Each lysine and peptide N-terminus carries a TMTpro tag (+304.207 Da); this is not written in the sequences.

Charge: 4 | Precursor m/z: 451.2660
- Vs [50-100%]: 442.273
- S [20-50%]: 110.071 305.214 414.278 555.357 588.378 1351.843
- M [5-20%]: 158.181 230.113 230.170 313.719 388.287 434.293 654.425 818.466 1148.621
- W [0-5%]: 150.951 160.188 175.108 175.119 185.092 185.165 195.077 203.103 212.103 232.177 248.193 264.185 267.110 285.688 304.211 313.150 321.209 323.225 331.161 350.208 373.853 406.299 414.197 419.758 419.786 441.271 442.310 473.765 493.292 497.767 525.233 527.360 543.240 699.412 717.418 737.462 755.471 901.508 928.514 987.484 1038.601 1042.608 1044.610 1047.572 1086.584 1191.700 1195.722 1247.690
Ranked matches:
1. HLVTTQTEHK [very strong, 99%]
Modified residues: only the fixed ones
Formula: C67[13C]14H134N18[15N]4O23
Monoisotopic mass: 1801.0343 Da
Precursor error: +0.3 ppm
Explained intensity: 72%
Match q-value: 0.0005
Protein's organism: Mus musculus
Fragment ions:
y2: 588.378
y3: 717.418
y4: 818.466
y5^2+: 473.765
y6: 1047.572
y7: 1148.621
y8: 1247.690
b1: 442.273
b2: 555.357
b3: 654.425
b4: 755.471
y1-NH3: 434.293
y3-H2O: 699.412
y3-H2O^2+: 350.208
y5-H2O: 928.514
b4-H2O: 737.462
b5-H2O^2+: 419.758
a1: 414.278
a2: 527.360
TT-CO internal: 175.108
TT-H2O internal: 185.092
TT internal: 203.103
TQ-H2O internal: 212.103
TQ internal: 230.113
EH internal: 267.110
TTQ-H2O internal: 313.150
TTQ internal: 331.161
imm H: 110.071
intact tag: 305.214

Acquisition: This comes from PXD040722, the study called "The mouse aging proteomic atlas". Species of origin: Mus musculus. Sample details: strain: C57BL/6J; genotype: wild type; mixed in run: ages 6, 15, 24 and 30 months. Protein digestion was performed with trypsin. The data come from Orbitrap Fusion Lumos.